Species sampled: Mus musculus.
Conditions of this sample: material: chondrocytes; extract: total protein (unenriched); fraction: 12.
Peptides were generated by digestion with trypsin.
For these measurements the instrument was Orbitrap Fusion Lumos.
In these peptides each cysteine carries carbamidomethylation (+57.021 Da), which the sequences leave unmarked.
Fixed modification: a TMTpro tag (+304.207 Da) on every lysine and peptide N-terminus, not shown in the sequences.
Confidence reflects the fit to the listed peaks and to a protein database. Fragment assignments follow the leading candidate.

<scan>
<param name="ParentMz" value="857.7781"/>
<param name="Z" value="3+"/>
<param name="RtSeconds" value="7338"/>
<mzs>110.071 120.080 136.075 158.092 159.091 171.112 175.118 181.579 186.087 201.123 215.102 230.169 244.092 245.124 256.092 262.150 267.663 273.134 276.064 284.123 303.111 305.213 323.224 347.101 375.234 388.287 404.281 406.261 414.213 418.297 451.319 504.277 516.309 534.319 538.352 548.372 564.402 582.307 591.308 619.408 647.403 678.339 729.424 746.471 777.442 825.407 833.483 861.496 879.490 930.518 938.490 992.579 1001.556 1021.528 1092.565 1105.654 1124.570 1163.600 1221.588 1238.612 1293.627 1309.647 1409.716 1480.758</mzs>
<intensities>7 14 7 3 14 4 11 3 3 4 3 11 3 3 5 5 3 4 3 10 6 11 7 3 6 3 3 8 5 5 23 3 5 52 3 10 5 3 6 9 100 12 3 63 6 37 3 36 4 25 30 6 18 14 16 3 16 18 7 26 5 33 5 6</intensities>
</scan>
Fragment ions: {"175.118": "y1+ +R", "262.150": "y2+ +S", "375.234": "y3+ +L", "504.277": "y4+ +E", "591.308": "y5+ +S", "678.339": "y6+ +S", "825.407": "y7+ +F", "938.490": "y8+ +I", "1124.570": "y9+ +W", "1238.612": "y10+ +N", "1309.647": "y11+ +A", "406.261": "b1+ +T", "534.319": "b2+ +Q", "647.403": "b3+ +I", "746.471": "b4+ +V", "861.496": "b5+ +D", "1021.528": "b6+ +C", "1092.565": "b7+ +A", "1163.600": "b8+ +A", "158.092": "y1-NH3+", "245.124": "y2-NH3+", "1221.588": "y10-NH3+", "516.309": "b2-H2O+", "619.408": "a3+", "171.112": "internal-AV", "186.087": "internal-AN", "201.123": "internal-LS", "215.102": "internal-VD", "276.064": "internal-DC", "303.111": "internal-CAA", "347.101": "internal-DCA", "414.213": "internal-NWI", "120.080": "Imm-F", "159.091": "Imm-W", "305.213": "intact tag"}
Top candidate: TQIVDCAAVANWIFSSELSR
Posterior probability: 0.99
Theoretical neutral mass: 2570.3124 Da
Precursor error: +0.0 ppm
Intensity explained: 75%
Bond coverage: 19 of 19
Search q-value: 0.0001
Source protein: Nuclear cap-binding protein subunit 1 (Ncbp1, Q3UYV9)
Protein positions: 611-630
Protein's organism: Mus musculus
Neutral mass: 2570.312 Da